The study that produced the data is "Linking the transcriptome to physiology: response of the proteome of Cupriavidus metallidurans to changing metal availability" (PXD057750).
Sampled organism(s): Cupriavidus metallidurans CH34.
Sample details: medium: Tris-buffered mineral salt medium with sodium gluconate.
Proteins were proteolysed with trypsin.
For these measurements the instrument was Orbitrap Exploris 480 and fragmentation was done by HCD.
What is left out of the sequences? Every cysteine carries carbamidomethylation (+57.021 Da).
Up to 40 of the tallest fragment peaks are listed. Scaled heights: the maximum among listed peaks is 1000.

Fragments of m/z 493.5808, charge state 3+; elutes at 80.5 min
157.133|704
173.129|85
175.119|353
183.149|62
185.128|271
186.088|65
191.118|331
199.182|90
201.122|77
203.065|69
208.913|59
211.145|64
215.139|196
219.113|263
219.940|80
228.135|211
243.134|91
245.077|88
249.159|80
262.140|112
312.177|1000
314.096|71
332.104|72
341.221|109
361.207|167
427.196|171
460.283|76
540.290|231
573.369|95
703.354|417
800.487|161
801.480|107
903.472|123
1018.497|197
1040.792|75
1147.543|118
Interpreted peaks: 175.119 = y1 +R | 312.177 = y2 +H | 540.290 = y4 +ID | 703.354 = y5 +Y | 903.472 = y7 +SI | 1018.497 = y8 +D | 1147.543 = y9 +E | 219.113 = b2 +FA | 262.140 = y4-NH3 2+ | 191.118 = a2 | 157.133 = internal AI-CO | 173.129 = internal SI-CO | 185.128 = internal AI | 201.122 = internal SI | 203.065 = internal DS | 215.139 = internal IE-CO | 243.134 = internal IE | 245.077 = internal ED
Candidate: FAIEDSIYIDHR (99%)
Calculated mass: 1477.7201 Da
Mass error: +0.3 ppm
Explained intensity: 72%
Cleavages seen: 8 of 11
Protein: Phosphinothricin N-acetyltransferase (pat, Q1LHR7)
Location: 110-121
Measured neutral mass: 1477.721 Da
Order taken from the database: F1-A2, S6-I7, I9-D10